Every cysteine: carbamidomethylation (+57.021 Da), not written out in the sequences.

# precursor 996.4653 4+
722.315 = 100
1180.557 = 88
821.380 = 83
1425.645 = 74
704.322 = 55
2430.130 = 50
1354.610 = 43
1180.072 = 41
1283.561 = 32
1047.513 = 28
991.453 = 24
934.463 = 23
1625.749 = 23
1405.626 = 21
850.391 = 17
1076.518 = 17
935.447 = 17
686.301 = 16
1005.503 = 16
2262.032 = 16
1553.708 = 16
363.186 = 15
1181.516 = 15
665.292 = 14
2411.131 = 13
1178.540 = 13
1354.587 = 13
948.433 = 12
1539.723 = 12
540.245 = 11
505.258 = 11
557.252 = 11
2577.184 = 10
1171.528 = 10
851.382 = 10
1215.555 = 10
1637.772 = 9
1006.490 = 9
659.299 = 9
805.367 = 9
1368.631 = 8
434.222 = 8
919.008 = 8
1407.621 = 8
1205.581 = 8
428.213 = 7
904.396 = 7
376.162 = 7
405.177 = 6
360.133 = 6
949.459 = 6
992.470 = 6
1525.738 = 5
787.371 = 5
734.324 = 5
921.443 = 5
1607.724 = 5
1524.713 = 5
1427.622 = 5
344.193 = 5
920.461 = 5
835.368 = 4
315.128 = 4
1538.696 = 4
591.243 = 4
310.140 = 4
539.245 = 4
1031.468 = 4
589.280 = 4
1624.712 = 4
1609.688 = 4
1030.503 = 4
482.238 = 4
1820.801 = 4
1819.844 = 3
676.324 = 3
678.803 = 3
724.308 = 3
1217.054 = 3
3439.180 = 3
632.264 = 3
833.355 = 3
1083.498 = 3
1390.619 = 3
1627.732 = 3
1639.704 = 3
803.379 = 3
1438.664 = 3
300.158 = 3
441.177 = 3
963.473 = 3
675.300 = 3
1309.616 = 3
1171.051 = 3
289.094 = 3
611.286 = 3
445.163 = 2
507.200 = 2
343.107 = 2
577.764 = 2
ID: LGEQEFPFVMNNFAPPDMVGHTGVYEAAIVGCAATDK [98%]
PTMs: only the fixed ones; Theoretical neutral mass: 3981.8376 Da; Bond coverage: 23 of 36; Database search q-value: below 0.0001; Order not shown by the fragments: L1-E3, P7-F8, P16-V19, G20-T22, G23-V24, E26-A27, T35-K37
Assignments: 722.315 [y7]; 821.380 [y8]; 704.322 [b6]; 2430.130 [y24]; 1180.072 [y23^2]; 1047.513 [b9]; 934.463 [y9]; 686.301 [b6-18]; 1005.503 [y10]; 2262.032 [y22]; 1553.708 [b13]; 363.186 [y3]; 665.292 [y6]; 1178.540 [b10]; 948.433 [b8]; 540.245 [internal PPDMV]; 505.258 [y5]; 557.252 [b5]; 2577.184 [y25]; 1171.528 [y23-17^2]; 1215.555 [y24^2]; 1368.631 [y13]; 434.222 [y4]; 1205.581 [y12]; 428.213 [b4]; 376.162 [internal NNF]; 405.177 [internal QEF]; 360.133 [internal MNN]; 1607.724 [b14-17]; 1524.713 [y15]; 344.193 [internal PFV]; 315.128 [internal GEQ]; 310.140 [internal PPD]; 539.245 [b5-18]; 589.280 [internal PFVMN]; 1030.503 [b9-17]; 1819.844 [y18]; 676.324 [y13-17^2]; 803.379 [y8-18]; 300.158 [b3]; 441.177 [internal PPDM]; 1171.051 [y23-18^2]; 289.094 [internal GCA]; 507.200 [internal MNNF]

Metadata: This sample is of Sordaria macrospora origin. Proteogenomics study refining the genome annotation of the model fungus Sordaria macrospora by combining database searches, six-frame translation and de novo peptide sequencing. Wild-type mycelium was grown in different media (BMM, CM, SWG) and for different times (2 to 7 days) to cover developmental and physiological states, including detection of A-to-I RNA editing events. Sample conditions: strain: R19027 (wild type); genotype: wild type; genome: PRJNA391581; material: mycelium; time: 7 days; medium: BMM liquid medium; method: trypsin digestion, pH 8. The peptides result from digestion with trypsin.